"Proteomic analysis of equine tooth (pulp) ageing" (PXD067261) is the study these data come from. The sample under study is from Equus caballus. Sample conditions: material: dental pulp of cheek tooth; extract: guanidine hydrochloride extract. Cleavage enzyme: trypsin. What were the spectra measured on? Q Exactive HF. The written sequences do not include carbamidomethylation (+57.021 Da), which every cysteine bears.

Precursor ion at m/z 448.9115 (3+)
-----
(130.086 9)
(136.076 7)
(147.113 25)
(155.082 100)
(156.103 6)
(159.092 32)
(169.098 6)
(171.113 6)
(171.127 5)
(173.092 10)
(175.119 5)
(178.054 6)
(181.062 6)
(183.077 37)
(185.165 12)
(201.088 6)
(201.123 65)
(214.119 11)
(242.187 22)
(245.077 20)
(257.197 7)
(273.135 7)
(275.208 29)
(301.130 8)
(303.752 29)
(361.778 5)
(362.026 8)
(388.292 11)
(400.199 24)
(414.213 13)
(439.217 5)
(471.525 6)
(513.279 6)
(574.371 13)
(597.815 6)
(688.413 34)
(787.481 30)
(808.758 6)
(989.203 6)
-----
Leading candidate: EAEDIVNWLKK, 99%
Modified residues: none; Chemical formula: C61H97N15O19; Calculated mass: 1343.7085 Da; Precursor mass error: +3.1 ppm; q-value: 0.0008; Protein's organism: Equus caballus; Observed mass: 1343.713 Da
Assigned peaks:
b(2)-H2O 183.077
y(5) 688.413
immonium W 159.092
y(6) 787.481
y(2) 275.208
y(1) 147.113
int VNW 400.199
y(4) 574.371
int NWL 414.213
y(3) 388.292
a(2) 173.092
y(1)-NH3 130.086
y(2)-H2O 257.197
int IVNW 513.279
b(2) 201.088